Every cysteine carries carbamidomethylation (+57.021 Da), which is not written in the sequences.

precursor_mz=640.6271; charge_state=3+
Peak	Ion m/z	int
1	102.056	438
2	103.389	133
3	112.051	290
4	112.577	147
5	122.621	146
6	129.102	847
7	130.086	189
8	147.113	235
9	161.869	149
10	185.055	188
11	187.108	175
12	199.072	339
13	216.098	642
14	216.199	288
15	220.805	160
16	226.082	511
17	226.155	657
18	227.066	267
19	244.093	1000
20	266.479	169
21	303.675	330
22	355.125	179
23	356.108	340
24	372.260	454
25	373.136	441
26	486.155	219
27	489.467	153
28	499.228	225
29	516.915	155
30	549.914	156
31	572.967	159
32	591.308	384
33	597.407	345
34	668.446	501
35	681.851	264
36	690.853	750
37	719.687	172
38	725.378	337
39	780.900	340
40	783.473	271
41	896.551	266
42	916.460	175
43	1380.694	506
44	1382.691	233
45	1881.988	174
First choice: NEEPS[+79.9663]EEEIDAPKPKK [0.99]
Modifications: phosphorylation on S5
Formula: C78H127N20O34P
Error: +1.7 ppm
Share of listed intensity explained: 55%
Bond coverage: 8 of 15
Species: Homo sapiens
Observed mass: 1918.859 Da
Order not shown by the fragments: N1-E2, P4-E8, P12-K13, P14-K15
Interpreted peaks: 102.056 (imm(E)), 129.102 (y1-H2O), 130.086 (y1-NH3), 147.113 (y1), 216.098 (a2), 226.082 (b2-H2O), 226.155 (internal PK), 227.066 (b2-NH3), 244.093 (b2), 355.125 (b3-H2O), 356.108 (b3-NH3), 372.260 (y3), 373.136 (b3), 597.407 (y5), 668.446 (y6), 725.378 (y13-H3PO4^2), 783.473 (y7), 896.551 (y8)

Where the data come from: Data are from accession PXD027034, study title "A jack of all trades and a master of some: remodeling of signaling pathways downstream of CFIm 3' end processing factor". The biological material was derived from Homo sapiens. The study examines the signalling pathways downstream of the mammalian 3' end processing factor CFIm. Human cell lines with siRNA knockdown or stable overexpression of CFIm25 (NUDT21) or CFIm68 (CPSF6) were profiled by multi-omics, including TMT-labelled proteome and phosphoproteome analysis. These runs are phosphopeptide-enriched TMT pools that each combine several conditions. Experimental condition: material: cultured cells (cell line). Analysis was carried out on Q Exactive HF.